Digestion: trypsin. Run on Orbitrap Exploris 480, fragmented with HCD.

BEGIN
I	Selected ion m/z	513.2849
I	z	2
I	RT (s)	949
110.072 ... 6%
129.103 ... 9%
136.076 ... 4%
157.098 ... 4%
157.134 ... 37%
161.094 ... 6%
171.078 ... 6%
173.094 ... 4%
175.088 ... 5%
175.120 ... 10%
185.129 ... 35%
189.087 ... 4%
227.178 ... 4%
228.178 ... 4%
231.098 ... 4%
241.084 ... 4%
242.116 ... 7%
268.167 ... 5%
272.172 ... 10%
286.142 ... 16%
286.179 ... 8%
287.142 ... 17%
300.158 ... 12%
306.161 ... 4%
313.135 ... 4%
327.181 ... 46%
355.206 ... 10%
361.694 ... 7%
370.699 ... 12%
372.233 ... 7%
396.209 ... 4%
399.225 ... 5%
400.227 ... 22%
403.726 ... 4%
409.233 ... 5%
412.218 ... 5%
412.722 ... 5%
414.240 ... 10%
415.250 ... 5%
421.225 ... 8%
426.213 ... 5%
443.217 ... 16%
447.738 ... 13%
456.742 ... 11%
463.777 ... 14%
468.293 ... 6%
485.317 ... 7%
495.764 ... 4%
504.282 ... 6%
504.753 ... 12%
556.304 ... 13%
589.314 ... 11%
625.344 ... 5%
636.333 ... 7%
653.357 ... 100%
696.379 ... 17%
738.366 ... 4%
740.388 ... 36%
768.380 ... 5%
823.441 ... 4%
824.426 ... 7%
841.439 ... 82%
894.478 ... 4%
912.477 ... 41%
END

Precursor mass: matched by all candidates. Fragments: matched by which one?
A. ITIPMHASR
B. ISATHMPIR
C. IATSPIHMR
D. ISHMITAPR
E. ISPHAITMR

Option C: IATSPIHMR. How many b and y ions match? 3 for A, 6 for B, 14 for C, 4 for D and 4 for E.

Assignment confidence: 99%
Identified fragments: {"y5": 653.357, "y7": 841.439, "y5++": 327.181, "y8": 912.477, "a2": 157.134, "y6": 740.388, "b2": 185.129, "y3": 443.217, "int. TSP": 286.142, "y4": 556.304, "y8-H2O++": 447.738, "y6++": 370.699, "y8++": 456.742, "y1": 175.120, "y7++": 421.225, "b3": 286.179, "y5-NH3": 636.333, "y6-H2O++": 361.694, "precursor-H2O++": 504.282, "int. TS-CO": 161.094, "imm H": 110.072, "int. TS-H2O": 171.078, "int. TSPI": 399.225, "y7-H2O++": 412.218, "y7-H2O++ isotope": 412.722, "b3-H2O": 268.167, "y2": 306.161, "y7-H2O": 823.441, "int. AT": 173.094, "y8-H2O": 894.478, "int. TS": 189.087}